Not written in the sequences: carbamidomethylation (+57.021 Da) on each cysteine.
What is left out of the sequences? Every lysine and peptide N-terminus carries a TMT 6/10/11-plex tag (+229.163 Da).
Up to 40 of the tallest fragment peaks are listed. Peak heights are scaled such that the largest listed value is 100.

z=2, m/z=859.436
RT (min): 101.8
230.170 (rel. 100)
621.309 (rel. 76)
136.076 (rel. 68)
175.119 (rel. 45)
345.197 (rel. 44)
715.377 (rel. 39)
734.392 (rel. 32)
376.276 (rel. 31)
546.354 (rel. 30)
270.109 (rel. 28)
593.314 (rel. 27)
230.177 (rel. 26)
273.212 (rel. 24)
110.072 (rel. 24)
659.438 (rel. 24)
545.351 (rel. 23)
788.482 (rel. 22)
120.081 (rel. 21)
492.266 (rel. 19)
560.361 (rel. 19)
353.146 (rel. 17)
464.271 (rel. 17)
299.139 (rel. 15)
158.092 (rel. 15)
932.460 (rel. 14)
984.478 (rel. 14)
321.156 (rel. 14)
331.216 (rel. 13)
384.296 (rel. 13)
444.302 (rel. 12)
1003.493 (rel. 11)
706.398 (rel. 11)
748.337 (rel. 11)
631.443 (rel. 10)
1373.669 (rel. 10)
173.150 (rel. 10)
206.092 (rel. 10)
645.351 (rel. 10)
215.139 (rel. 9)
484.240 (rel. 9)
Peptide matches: {"DFELPGDTLYYR": 0.99}
Modifications: only the fixed ones
Chemical formula: C77[13C]4H117N16[15N]O24
Theoretical neutral mass: 1716.8562 Da
Cleavages seen: 6 of 11
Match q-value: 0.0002
From protein: Zinc finger ZZ-type and EF-hand domain-containing protein 1 (ZZEF1, O43149)
Location: 2767-2778
Protein's organism: Homo sapiens
Identified fragments: {"120.08": "imm F", "136.08": "imm Y", "158.09": "y1-17", "175.12": "y1", "215.14": "internal TL", "230.17": "intact tag", "270.11": "internal PGD", "321.16": "y2-17", "345.20": "b1", "464.27": "a2", "484.24": "internal PGDTL", "492.27": "b2", "593.31": "a3", "621.31": "b3", "706.40": "a4", "715.38": "y5", "734.39": "b4", "984.48": "y8", "1003.49": "b7", "1373.67": "y11"}

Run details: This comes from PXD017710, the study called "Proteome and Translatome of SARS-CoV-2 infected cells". Taxonomy: Homo sapiens. Experimental condition: run type: fraction series; material: cells; fraction: 3. Protease: trypsin. How were the spectra acquired? On Q Exactive HF, using HCD.